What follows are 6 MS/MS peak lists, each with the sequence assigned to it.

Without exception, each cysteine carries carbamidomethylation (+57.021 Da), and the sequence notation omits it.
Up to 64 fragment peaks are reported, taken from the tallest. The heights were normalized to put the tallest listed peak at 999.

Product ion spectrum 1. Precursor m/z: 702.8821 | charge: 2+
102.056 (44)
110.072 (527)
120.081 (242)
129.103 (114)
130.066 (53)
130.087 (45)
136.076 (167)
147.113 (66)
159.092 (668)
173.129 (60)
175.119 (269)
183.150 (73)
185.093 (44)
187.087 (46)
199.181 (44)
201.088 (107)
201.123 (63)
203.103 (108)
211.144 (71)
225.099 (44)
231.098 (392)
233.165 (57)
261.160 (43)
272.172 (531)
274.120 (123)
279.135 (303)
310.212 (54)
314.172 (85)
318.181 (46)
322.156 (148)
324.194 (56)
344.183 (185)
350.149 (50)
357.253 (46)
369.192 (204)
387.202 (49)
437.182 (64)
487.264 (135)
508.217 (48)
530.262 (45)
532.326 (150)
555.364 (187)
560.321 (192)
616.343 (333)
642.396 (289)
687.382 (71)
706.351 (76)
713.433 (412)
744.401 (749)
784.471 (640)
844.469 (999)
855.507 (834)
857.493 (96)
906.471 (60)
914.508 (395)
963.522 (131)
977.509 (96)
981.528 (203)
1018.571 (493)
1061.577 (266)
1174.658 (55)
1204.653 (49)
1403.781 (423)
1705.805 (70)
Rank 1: ISWYAAASPIAVR (85%)
Explained intensity: 35%
Backbone bonds with an ion: 8 of 12
Order not shown by the fragments: I1-S2, P9-V12
Ion assignments: {"136.076": "immonium Y", "159.092": "immonium W", "173.129": "a2", "175.119": "y1", "201.123": "b2", "369.192": "b3-H2O", "387.202": "b3", "437.182": "internal SWY", "508.217": "internal SWYA", "555.364": "y5", "642.396": "y6", "713.433": "y7", "784.471": "y8", "855.507": "y9", "1018.571": "y10", "1204.653": "y11"}

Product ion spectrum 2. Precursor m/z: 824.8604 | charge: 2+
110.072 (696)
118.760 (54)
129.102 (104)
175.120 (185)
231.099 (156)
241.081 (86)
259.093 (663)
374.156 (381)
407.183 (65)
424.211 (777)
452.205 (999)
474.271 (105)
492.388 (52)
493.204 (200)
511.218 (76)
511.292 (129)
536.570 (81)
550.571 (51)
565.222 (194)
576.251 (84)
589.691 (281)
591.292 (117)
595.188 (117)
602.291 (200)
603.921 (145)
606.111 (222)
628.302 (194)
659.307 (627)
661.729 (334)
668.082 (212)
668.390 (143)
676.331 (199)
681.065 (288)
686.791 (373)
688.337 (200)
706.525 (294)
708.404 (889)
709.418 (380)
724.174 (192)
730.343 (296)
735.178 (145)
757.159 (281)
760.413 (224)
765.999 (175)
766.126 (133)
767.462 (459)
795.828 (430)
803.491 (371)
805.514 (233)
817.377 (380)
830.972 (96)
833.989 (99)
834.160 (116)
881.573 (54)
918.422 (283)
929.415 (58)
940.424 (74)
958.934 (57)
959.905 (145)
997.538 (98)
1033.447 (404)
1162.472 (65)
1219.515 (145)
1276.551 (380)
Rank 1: EEIGGEDTSAGPNSER selected as M+1 (99%)
Explained intensity: 27%
Backbone bonds with an ion: 10 of 15
Taxon: Trypanosoma brucei
Order not shown by the fragments: G5-E6, P12-E15
Ion assignments: {"175.120": "y1", "231.099": "a2", "241.081": "b2-H2O", "259.093": "b2", "602.291": "y5", "659.307": "y6", "686.791": "y14-NH3++", "730.343": "y7", "817.377": "y8", "918.422": "y9", "1033.447": "y10", "1219.515": "y12", "1276.551": "y13"}

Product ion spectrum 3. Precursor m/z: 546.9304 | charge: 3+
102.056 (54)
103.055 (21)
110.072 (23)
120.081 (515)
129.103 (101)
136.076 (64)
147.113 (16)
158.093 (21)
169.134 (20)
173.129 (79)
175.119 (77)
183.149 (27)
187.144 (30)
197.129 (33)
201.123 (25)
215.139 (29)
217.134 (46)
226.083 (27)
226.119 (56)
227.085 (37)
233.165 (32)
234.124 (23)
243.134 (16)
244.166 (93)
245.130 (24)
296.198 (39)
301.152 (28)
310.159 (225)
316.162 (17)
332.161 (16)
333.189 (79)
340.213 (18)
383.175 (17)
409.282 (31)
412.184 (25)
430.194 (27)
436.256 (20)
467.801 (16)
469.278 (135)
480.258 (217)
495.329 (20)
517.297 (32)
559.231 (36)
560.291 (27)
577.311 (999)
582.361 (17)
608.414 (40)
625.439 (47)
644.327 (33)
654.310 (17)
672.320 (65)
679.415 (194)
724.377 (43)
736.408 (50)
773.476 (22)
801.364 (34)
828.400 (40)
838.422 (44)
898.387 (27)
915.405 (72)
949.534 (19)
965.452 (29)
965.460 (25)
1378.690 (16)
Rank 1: GDKEELENFPFSAR (99%)
Explained intensity: 59%
Backbone bonds with an ion: 10 of 13
Taxon: Trypanosoma brucei
Order not shown by the fragments: G1-K3, S12-A13
Ion assignments: {"102.056": "immonium E", "120.081": "immonium F", "158.093": "y1-NH3", "175.119": "y1", "215.139": "internal EL-CO", "217.134": "internal FP-CO", "243.134": "internal EL", "245.130": "internal FP", "301.152": "b3", "316.162": "y3-NH3", "332.161": "internal PFS", "333.189": "y3", "412.184": "b4-H2O", "430.194": "b4", "480.258": "y4", "559.231": "b5", "577.311": "y5", "644.327": "a6", "654.310": "b6-H2O", "672.320": "b6", "724.377": "y6", "801.364": "b7", "838.422": "y7", "898.387": "b8-NH3", "915.405": "b8"}

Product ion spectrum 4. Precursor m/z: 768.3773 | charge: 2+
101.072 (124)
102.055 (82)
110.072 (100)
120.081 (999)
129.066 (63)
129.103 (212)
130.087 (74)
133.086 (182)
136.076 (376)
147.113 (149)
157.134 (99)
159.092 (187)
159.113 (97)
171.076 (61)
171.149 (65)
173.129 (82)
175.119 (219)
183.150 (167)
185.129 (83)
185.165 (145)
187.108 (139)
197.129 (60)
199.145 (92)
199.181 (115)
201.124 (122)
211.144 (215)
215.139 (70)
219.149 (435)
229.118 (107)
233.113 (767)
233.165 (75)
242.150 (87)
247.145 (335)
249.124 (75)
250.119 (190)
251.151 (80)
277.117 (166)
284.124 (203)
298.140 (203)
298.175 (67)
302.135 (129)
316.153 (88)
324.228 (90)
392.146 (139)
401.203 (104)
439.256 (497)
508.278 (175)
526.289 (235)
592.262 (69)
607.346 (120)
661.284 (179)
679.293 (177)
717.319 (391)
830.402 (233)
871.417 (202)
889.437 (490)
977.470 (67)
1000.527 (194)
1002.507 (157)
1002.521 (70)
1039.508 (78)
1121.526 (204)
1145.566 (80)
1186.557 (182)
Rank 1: VFEDTSPLIDSVVD (90%)
Explained intensity: 50%
Backbone bonds with an ion: 6 of 13
Taxon: Trypanosoma brucei
Order not shown by the fragments: V1-F2, E3-T5, P7-L8, D10-V12, V13-D14
Ion assignments: {"102.055": "immonium E", "120.081": "immonium F", "219.149": "a2", "233.113": "y2", "247.145": "b2", "284.124": "internal DSV-H2O", "298.140": "internal IDS-H2O", "298.175": "internal SPL", "302.135": "internal DSV", "316.153": "internal IDS", "324.228": "internal PLI", "392.146": "internal FED", "401.203": "y4-H2O", "439.256": "internal PLID", "526.289": "internal PLIDS", "592.262": "b5", "661.284": "b6-H2O", "679.293": "b6", "871.417": "b8-H2O", "889.437": "b8", "1002.521": "b9", "1186.557": "b11-H2O"}

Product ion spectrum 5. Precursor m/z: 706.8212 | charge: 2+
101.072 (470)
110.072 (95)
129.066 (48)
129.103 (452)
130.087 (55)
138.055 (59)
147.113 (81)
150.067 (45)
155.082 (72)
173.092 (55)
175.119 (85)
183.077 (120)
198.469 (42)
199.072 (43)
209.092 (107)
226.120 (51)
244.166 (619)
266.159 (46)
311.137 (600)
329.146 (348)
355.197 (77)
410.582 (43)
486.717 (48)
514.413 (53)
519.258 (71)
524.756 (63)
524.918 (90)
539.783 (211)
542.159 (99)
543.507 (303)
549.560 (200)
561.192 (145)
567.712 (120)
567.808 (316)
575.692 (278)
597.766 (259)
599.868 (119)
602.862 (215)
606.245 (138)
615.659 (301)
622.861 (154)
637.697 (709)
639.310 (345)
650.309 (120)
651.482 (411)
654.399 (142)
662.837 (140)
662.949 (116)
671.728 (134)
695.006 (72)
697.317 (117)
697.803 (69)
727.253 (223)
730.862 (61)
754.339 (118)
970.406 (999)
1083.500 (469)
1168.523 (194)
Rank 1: EAQLSEDHEEPK selected as M+1 (99%)
Explained intensity: 48%
Backbone bonds with an ion: 6 of 11
Taxon: Trypanosoma brucei
Order not shown by the fragments: E1-Q3, S5-E6, H8-E10
Ion assignments: {"101.072": "immonium Q", "110.072": "immonium H", "129.103": "y1-H2O", "130.087": "y1-NH3", "147.113": "y1", "173.092": "a2", "183.077": "b2-H2O", "244.166": "y2", "311.137": "b3-H2O", "329.146": "b3", "355.197": "y3-H2O", "597.766": "y10-NH3++", "639.310": "y5", "697.317": "precursor-H2O++", "697.803": "precursor-NH3++", "754.339": "y6", "970.406": "y8", "1083.500": "y9"}

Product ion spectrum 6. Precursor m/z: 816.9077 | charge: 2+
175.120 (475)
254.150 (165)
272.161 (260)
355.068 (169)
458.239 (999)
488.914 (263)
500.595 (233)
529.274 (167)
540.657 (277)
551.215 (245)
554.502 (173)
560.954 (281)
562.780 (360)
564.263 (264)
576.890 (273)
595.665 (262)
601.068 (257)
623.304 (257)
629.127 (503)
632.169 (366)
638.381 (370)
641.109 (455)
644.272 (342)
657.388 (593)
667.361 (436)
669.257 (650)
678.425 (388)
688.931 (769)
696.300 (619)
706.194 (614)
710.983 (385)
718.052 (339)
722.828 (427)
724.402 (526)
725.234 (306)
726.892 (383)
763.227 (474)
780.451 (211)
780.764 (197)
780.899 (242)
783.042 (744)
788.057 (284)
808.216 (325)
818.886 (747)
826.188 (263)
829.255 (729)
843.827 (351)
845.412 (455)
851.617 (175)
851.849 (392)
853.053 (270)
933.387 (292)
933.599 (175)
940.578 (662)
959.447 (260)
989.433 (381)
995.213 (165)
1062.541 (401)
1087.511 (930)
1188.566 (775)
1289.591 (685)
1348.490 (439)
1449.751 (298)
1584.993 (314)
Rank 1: VATATTGANNTTAPADR selected as M+1 (99%)
Explained intensity: 18%
Backbone bonds with an ion: 8 of 16
Taxon: Trypanosoma brucei
Order not shown by the fragments: V1-T3, A4-T5, G7-A8, N10-T12, P14-D16
Ion assignments: {"175.120": "y1", "254.150": "b3-H2O", "272.161": "b3", "458.239": "y4", "529.274": "y5", "845.412": "y8", "959.447": "y9", "1087.511": "y11", "1188.566": "y12"}

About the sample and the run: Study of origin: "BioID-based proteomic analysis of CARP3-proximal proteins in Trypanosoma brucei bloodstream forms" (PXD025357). The sample derives from Trypanosoma brucei. Protease: trypsin. The instrument in this experiment was Q Exactive. Where isotope peaks gave a fragment's charge, it was converted to its singly charged m/z.